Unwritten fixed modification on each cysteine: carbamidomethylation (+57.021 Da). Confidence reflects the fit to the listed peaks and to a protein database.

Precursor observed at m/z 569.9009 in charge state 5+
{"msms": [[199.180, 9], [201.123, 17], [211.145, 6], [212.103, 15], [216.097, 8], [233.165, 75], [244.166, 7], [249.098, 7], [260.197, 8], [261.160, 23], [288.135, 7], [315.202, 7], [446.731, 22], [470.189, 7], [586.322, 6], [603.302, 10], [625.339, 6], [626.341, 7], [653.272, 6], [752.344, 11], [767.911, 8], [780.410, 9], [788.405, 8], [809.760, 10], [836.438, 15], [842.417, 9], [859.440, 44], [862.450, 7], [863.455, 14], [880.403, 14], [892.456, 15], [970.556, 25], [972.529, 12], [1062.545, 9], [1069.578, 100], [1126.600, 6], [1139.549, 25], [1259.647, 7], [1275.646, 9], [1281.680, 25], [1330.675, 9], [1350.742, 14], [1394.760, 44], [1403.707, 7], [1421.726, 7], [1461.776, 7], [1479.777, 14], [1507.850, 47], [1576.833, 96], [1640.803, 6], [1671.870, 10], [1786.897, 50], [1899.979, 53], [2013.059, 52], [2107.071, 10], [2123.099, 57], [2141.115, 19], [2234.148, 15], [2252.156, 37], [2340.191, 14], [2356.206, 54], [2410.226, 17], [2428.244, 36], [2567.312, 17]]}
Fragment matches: 260.197 y2, 625.339 y5, 788.405 y6, 859.440 y7, 972.529 y8, 1069.578 y9, 1421.726 y12, 767.911 y13 2+, 1671.870 y14, 836.438 y14 2+, 1786.897 y15, 1899.979 y16, 2013.059 y17, 2141.115 y18, 2356.206 y20, 809.760 y21 3+, 862.450 y23 3+, 261.160 b2, 842.417 y7-NH3, 1275.646 y11-H2O, 1403.707 y12-H2O, 2123.099 y18-H2O, 1062.545 y18-NH3 2+, 2252.156 y19-NH3, 2410.226 y21-NH3, 2567.312 y23-H2O, 233.165 a2, 211.145 internal PI, 216.097 internal SQ
Candidate sequences:
- LFGTASQQLIDHIQSHPIAYNNHIK (99%)
Modifications: none
Formula: C128H197N37O37
Calculated mass: 2844.4671 Da
Error: +0.4 ppm
Matched intensity: 56%
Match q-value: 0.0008
Protein: folate gamma-glutamyl hydrolase (NEMVEDRAFT_v1g230814, A7SS46)
Measured neutral mass: 2844.468 Da
Residues whose order the peaks leave open: L1-F2, G3-T4, S6-Q7, Q14-H16, N21-H23, I24-K25

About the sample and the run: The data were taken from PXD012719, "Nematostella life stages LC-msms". The sample was prepared from Nematostella vectensis. The proteins underwent trypsin digestion. Run on Q Exactive. Fragments with a clear isotope pattern were recalculated as singly charged ions.